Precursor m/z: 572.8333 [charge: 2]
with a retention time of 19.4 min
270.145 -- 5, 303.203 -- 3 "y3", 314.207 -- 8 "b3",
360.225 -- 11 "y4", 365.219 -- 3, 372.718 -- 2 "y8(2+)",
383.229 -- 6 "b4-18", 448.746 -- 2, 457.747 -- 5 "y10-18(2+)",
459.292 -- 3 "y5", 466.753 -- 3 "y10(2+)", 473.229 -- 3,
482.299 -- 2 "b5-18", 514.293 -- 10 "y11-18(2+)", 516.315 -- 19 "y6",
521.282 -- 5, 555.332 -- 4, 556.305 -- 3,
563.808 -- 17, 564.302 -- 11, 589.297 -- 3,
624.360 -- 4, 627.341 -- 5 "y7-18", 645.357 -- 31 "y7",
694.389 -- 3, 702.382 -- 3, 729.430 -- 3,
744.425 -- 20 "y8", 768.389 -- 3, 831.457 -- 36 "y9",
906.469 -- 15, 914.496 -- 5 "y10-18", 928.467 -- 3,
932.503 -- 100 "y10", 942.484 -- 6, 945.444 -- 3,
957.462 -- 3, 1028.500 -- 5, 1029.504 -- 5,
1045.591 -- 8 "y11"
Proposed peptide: VLTSVEGVGGVK
Chance of being right: 0.99
Modified residues: none; Intensity explained: 71%; Cleavages seen: 9 of 11; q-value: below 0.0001; Taxon: Myxococcus xanthus; Measured neutral mass: 1143.652 Da; Stretches of unproven order: G10-K12

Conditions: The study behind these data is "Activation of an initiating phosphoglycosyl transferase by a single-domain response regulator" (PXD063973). This sample is of Myxococcus xanthus DK 1622 origin. Sample details: strain: DK1622 background; material: cells. Cleaved with trypsin. Measured on Orbitrap Exploris 480 (HCD).